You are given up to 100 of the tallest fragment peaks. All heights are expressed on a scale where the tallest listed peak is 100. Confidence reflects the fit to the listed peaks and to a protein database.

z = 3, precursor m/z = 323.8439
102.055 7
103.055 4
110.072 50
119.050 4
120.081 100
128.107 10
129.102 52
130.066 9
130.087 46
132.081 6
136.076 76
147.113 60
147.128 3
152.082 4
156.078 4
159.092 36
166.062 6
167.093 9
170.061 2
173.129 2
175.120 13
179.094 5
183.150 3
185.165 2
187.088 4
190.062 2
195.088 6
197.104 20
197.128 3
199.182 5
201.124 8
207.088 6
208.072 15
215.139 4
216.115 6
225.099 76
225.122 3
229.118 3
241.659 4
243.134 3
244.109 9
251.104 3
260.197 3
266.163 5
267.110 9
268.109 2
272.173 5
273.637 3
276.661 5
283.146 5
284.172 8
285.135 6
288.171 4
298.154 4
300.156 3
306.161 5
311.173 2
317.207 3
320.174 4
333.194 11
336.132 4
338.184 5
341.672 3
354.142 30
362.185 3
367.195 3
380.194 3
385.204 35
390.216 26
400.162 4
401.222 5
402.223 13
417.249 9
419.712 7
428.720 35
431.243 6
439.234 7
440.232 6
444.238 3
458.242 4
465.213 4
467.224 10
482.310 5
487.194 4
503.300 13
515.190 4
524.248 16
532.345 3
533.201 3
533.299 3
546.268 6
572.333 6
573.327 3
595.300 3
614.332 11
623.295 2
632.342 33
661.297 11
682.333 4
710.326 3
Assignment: LSHEIGWK [almost certain, 99%]
Calculated monoisotopic mass: 968.5080 Da | Cleavages seen: 7 of 7 | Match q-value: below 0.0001 | From protein: Large ribosomal subunit protein uL13 (RpL13A, Q5UAS5) | Protein's organism: Bombyx mori | Neutral mass: 968.510 Da | Residues the ladder does not order: none
Fragment assignments: 147.11 (y1); 333.19 (y2); 390.22 (y3); 503.30 (y4); 632.34 (y5); 385.20 (y6++); 428.72 (y7++); 201.12 (b2); 338.18 (b3); 467.22 (b4); 129.10 (y1-H2O); 130.09 (y1-NH3); 614.33 (y5-H2O); 419.71 (y7-H2O++); 320.17 (b3-H2O); 173.13 (a2); 439.23 (a4); 300.16 (EIG internal); 336.13 (SHE-H2O internal); 354.14 (SHE internal); 362.19 (HEI-H2O internal); 380.19 (HEI internal); 102.06 (imm. E); 110.07 (imm. H); 159.09 (imm. W)

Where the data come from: This one is from Bombyx mori. The sample: material: whole animal; time: pupa, day 3 post-pupation; stage: pupa. Proteins were proteolysed with trypsin. Acquired on Orbitrap Exploris 480 with HCD.